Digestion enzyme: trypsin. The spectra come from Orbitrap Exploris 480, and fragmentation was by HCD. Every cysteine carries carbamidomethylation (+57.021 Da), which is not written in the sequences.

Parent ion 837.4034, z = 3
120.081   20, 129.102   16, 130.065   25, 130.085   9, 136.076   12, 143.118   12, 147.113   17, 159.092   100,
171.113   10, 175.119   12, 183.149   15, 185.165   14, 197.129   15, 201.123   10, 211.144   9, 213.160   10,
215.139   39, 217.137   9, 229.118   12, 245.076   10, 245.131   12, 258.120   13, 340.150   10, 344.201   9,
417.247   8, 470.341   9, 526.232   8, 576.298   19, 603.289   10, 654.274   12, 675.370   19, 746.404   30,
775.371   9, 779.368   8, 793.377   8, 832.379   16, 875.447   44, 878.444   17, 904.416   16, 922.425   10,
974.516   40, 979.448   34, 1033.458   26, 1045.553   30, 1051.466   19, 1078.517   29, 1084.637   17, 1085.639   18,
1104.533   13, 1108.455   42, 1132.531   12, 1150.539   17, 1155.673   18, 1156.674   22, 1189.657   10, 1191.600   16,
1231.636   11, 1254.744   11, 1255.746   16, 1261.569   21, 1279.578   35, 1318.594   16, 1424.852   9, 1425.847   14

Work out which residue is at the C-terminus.
K = lysine.

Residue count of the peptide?
23 residues.

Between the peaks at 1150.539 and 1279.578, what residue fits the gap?
The peaks are 129.039 apart, matching glutamate (E) with residue mass 129.043.

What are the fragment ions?
147.113 is y_1+, 576.298 is y_5+, 675.370 is y_6+, 746.404 is y_7+, 875.447 is y_8+, 974.516 is y_9+, 1045.553 is y_10+, 1231.636 is y_11+, 793.377 is b_8+, 922.425 is b_9+, 1051.466 is b_10+, 526.232 is b_10++, 1150.539 is b_11+, 1279.578 is b_12+, 129.102 is y_1-H2O+, 130.085 is y_1-NH3+, 775.371 is b_8-H2O+, 904.416 is b_9-H2O+, 1033.458 is b_10-H2O+, 1132.531 is b_11-H2O+, 1261.569 is b_12-H2O+, 143.118 is internal AV-CO, 171.113 is internal AV, 201.123 is internal EV-CO, 229.118 is internal EV, 159.092 is imm W

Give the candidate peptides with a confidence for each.
EPAIHSSAEEVEWAVEAVNESVK
Posterior probability: 99%

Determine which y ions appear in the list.
y1, y5, y6, y7, y8, y9, y10 and y11.

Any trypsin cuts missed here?
No missed sites.